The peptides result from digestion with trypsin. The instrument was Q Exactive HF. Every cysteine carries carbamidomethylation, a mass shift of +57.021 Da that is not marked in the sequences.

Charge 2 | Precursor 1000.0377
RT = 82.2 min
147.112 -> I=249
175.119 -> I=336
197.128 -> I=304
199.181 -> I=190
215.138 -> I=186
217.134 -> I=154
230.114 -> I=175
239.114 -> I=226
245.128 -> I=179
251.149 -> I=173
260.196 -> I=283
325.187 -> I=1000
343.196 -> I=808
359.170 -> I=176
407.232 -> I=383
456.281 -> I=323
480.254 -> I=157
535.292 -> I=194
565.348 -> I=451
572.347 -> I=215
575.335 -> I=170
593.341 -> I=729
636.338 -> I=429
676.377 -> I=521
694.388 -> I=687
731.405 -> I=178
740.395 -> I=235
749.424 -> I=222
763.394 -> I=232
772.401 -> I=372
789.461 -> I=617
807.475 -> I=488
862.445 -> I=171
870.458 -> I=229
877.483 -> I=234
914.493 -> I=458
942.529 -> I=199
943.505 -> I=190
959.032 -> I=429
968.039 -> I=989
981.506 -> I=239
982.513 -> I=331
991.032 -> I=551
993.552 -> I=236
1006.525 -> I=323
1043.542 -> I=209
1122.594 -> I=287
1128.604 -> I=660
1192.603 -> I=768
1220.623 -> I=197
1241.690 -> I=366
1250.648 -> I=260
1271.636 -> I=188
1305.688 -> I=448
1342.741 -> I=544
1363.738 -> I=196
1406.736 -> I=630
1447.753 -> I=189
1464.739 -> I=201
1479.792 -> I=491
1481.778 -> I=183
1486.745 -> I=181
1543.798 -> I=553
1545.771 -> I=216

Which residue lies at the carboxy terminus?
That is lysine (K).

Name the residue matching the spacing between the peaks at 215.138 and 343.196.
For a gap of 128.058, the match is glutamine (Q), with residue mass 128.059.

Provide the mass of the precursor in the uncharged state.
The m/z less the proton mass (1.00728), all multiplied by 2, is 1998.061 Da.

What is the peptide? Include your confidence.
* ITQIHTIWEQLTQM(+15.99)LK - 99%

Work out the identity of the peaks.
* 147.112 = y1
* 197.128 = b2-H2O
* 215.138 = b2
* 230.114 = int TQ
* 239.114 = int HT
* 251.149 = int IH
* 260.196 = y2
* 325.187 = b3-H2O
* 343.196 = b3
* 407.232 = y3
* 456.281 = b4
* 480.254 = int TQIH
* 535.292 = y4
* 565.348 = a5
* 575.335 = b5-H2O
* 593.341 = b5
* 636.338 = y5
* 676.377 = b6-H2O
* 694.388 = b6
* 731.405 = y6-H2O
* 749.424 = y6
* 763.394 = y12-H2O++
* 772.401 = y12++
* 789.461 = b7-H2O
* 807.475 = b7
* 877.483 = y7
* 942.529 = y8-CH4SO
* 968.039 = prec-CH4SO++
* 991.032 = prec-H2O++
* 993.552 = b8
* 1006.525 = y8
* 1122.594 = b9
* 1128.604 = y9-CH4SO
* 1192.603 = y9
* 1241.690 = y10-CH4SO
* 1250.648 = b10
* 1305.688 = y10
* 1342.741 = y11-CH4SO
* 1363.738 = b11
* 1406.736 = y11
* 1447.753 = b12-NH3
* 1479.792 = y12-CH4SO
* 1543.798 = y12

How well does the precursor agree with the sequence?
We calculate m/z 1000.0377, so the error is 0.0 ppm.

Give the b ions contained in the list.
b2, b3, b4, b5, b6, b7, b8, b9, b10 and b11.

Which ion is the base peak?
m/z 325.187 is labelled b3-H2O, which refers to the first 3 residues (ITQ), charge 1+ after loss of water.

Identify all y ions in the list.
y1, y2, y3, y4, y5, y6, y7, y8, y9, y10, y11 and y12.